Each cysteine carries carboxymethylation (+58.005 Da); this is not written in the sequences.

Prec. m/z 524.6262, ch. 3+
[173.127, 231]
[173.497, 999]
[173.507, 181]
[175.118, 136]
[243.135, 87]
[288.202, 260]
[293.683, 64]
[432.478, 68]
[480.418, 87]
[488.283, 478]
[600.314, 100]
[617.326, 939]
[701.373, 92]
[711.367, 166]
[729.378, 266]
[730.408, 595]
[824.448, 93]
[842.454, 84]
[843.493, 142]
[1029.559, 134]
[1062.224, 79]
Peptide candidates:
- SLQTLGEIIEAELR (confident, 99%)
Formula: C68H118N18O24 | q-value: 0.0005 | Observed mass: 1570.857 Da | Order taken from the database: S1-L5, G6-E7, A11-E12
Matched peaks: 173.127 (a2); 175.118 (y1); 243.135 (int EI); 288.202 (y2); 488.283 (y4); 617.326 (y5); 711.367 (b7-H2O); 729.378 (b7); 730.408 (y6); 824.448 (b8-H2O); 842.454 (b8); 843.493 (y7); 1029.559 (y9)

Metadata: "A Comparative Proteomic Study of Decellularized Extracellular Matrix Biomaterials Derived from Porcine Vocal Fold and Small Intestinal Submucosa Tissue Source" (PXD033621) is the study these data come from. The origin of the sample is Sus scrofa. Sample conditions: material: small intestinal submucosa; treatment: decellularized (commercial). The digest was prepared with trypsin. Instrument | Orbitrap Fusion.